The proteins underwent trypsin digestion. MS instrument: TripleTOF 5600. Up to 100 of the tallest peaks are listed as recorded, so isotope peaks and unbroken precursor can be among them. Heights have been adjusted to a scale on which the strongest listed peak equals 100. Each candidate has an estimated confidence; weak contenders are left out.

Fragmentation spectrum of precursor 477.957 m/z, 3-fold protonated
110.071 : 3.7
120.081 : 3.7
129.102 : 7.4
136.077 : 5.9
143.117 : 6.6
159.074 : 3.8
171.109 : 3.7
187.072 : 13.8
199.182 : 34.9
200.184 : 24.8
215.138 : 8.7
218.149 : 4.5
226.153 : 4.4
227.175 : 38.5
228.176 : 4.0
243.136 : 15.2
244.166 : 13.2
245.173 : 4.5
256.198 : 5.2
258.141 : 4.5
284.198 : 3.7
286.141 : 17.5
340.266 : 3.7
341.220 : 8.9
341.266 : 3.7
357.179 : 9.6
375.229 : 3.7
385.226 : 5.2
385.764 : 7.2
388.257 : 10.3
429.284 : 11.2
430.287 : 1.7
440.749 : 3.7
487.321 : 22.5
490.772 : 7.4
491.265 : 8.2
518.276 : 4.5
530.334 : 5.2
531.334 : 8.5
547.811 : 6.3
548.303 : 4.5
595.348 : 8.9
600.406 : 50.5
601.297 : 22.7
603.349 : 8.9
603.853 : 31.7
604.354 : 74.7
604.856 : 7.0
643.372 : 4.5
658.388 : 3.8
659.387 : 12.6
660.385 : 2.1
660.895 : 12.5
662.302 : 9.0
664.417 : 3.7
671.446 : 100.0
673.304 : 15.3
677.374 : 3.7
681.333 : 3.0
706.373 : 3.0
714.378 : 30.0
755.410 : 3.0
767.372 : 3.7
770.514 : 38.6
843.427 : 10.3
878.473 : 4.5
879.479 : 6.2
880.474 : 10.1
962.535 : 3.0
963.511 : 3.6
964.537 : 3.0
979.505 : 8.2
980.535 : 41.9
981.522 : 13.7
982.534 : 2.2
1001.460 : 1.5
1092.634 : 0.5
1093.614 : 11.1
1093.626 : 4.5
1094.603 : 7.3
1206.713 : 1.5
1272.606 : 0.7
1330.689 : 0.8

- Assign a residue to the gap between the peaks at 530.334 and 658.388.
  The match is glutamine (Q): gap 128.054, residue mass 128.059.

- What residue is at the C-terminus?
  Lysine, symbol K.

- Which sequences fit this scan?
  {"IILLTGYQTGKPK": "secure, 99%"}

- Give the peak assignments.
  129.102 -> y1-H2O | 136.077 -> imm. Y | 199.182 -> a2 | 227.175 -> b2 | 228.176 -> b2 isotope | 244.166 -> y2 | 340.266 -> b3 | 429.284 -> y4 | 430.287 -> y4 isotope | 530.334 -> y5 | 603.349 -> y11(2+) | 643.372 -> b12(2+) | 658.388 -> y6 | 878.473 -> y8 | 979.505 -> y9

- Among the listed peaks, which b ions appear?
  b2, b3 and b12.

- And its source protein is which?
  Polycystin family receptor for egg jelly (A0A8D0Z542), residues 1633 to 1645 (not unique: other genes encoding it, 8).